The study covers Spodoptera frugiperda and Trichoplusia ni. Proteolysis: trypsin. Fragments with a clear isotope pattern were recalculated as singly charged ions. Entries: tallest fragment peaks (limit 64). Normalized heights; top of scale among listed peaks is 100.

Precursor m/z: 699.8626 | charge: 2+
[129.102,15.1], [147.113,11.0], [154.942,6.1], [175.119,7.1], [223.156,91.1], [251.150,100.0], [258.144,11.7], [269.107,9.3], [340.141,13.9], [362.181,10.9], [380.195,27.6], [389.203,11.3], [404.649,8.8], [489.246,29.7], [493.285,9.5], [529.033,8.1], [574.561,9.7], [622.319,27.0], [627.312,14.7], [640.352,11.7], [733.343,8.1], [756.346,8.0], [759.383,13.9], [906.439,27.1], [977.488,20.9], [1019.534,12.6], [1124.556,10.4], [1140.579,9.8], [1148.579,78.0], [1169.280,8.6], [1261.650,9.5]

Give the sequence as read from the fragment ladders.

The precursor m/z of 699.8626 at charge 2+ translates to a neutral mass of 1397.711 Da.

y ions: C-terminus first, starting mass water plus a proton (19.018):
y1 147.113: +128.095 = K
y? 622.319: +475.206 = a gap of unknown composition
y? 759.383: +137.064 = H
y? 906.439: +147.056 = F
y? 1019.534: +113.095 = L/I
y? 1148.579: +129.045 = E
y? 1261.650: +113.071 = L/I
Last y -> MH+ (whole peptide): 137.07 = H

The b-ion series, read from the N-terminus, with a start of 1.007 (one proton):
b2 251.150: +250.143 = a gap (could be H + L/I, in either order)
b3 380.195: +129.045 = E
b4 493.285: +113.090 = L/I
b5 640.352: +147.067 = F
b? 977.488: +337.136 = a gap of unknown composition
b? 1124.556: +147.068 = F
Whole peptide (MH+, less water) minus the last b ion: 256.15 = a gap (could be K + Q, in either order)

From b 977.488, y 622.319 and the neutral mass: 200.08 = a gap (could be A + E, in either order)
From b 1124.556, y 147.113 and the neutral mass: 128.06 = Q

From these steps alone: HLELFH[200.08]FQK. Read L as L or I.

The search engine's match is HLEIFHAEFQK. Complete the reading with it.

The gap of 200.08 is AE, calculated 200.080.
Peptide mass: 1397.709 Da (calculated).

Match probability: 0.99
Ions assigned: 251.150 b_2; 223.156 a_2; 1148.579 y_9; 489.246 b_8++; 380.195 b_3; 906.439 y_7; 622.319 y_5; 977.488 b_8; 129.102 y_1-H2O; 759.383 y_6; 1019.534 y_8; 640.352 b_5; 258.144 y_2-NH3; 389.203 b_6++; 147.113 y_1; 362.181 b_3-H2O; 1124.556 b_9; 493.285 b_4; 1261.650 y_10